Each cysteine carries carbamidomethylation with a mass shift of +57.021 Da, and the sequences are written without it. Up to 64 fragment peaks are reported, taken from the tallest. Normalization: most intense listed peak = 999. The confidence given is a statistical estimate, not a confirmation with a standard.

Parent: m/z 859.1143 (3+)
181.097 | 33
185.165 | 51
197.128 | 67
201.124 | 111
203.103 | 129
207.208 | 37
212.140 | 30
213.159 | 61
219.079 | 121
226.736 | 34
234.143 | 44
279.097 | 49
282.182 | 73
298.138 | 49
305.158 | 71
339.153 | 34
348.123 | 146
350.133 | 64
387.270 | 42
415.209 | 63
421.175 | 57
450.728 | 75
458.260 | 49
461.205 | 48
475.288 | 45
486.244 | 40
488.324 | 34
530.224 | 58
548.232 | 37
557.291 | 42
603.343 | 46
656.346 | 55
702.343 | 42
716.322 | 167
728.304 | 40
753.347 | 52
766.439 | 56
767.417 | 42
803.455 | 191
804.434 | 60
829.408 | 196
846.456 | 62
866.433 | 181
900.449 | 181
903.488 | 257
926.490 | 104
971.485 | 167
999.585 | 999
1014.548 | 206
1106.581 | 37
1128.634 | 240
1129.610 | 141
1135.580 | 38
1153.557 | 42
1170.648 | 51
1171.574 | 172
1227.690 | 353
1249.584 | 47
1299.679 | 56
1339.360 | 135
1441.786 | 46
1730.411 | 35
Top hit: M[Oxidation]AEISPALAAYDVVEPVSLQQLSK (confident)
Neutral mass: 2574.321 Da; Residues whose order the peaks leave open: M1-A2, P6-A7, P16-V17, S18-L19, Q21-L22, S23-K24
Assignments: internal PV at 197.128 | internal IS at 201.124 | b2 at 219.079 | y2 at 234.143 | internal YD at 279.097 | internal PAL at 282.182 | b3 at 348.123 | internal AYD at 350.133 | y4-17 at 458.260 | b4 at 461.205 | y4 at 475.288 | b5-18 at 530.224 | b5 at 548.232 | y5 at 603.343 | b7 at 716.322 | y7 at 803.455 | b8 at 829.408 | b9 at 900.449 | b10 at 971.485 | y9 at 999.585 | y19^2+ at 1014.548 | y10 at 1128.634 | y11 at 1227.690 | b12 at 1249.584 | y13 at 1441.786

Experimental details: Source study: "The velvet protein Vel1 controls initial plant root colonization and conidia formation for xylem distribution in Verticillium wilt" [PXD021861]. The origin of the sample is Verticillium dahliae JR2. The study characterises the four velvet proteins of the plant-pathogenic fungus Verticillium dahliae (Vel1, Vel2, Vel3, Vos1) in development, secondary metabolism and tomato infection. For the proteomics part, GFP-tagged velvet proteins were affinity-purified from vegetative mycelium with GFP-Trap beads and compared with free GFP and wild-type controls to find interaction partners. Recorded for this sample: strain: JR2; material: mycelium; medium: potato dextrose medium; time: 72 h growth; extract: GFP-Trap affinity pull-down. Digestion of the proteins employed trypsin. Note that the instrument was Q Exactive HF. Fragment m/z values are singly charged equivalents where a charge could be assigned, and as recorded otherwise.